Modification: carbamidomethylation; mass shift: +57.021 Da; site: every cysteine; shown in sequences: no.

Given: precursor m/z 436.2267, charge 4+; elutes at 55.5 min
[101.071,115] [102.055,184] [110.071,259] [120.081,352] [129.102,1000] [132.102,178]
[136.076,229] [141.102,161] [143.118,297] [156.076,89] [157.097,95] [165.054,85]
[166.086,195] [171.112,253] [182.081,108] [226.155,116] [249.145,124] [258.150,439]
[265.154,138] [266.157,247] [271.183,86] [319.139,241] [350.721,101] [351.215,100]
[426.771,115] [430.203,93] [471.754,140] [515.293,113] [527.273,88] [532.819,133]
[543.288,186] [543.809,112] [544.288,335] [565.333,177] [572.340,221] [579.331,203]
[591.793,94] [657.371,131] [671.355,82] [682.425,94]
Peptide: DTRGLQEGVELPKHY
Confidence: 99%
PTMs: none; Formula: C76H120N22O25; Monoisotopic mass: 1740.8795 Da; Error: -1.0 ppm; Share of listed intensity explained: 31%; Bond coverage: 7 of 14; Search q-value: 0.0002; From protein: NF-kappa-B inhibitor-interacting Ras-like protein 1 (NKIRAS1, Q9NYS0); Measured neutral mass: 1740.878 Da
Explained peaks: y1 (182.081), y2 (319.139), y4 (544.288), y5 (657.371), y8 2+ (471.754), b4 (430.203), b5 (543.288), y9-H2O 2+ (527.273), y10-NH3 2+ (591.793), a5 (515.293), imm. Q (101.071), imm. E (102.055), imm. H (110.071), imm. Y (136.076)

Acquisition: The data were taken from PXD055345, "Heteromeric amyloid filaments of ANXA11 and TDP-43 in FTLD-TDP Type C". Sample from Homo sapiens. Sample details: material: prefrontal cortex, sarkosyl-insoluble filament extract; clinical group: FTLD-TDP type C; extract: sarkosyl-insoluble, chymotrypsin digest; fraction: 3. Digestion protease: chymotrypsin. Recorded with HCD fragmentation (instrument: Q Exactive Plus).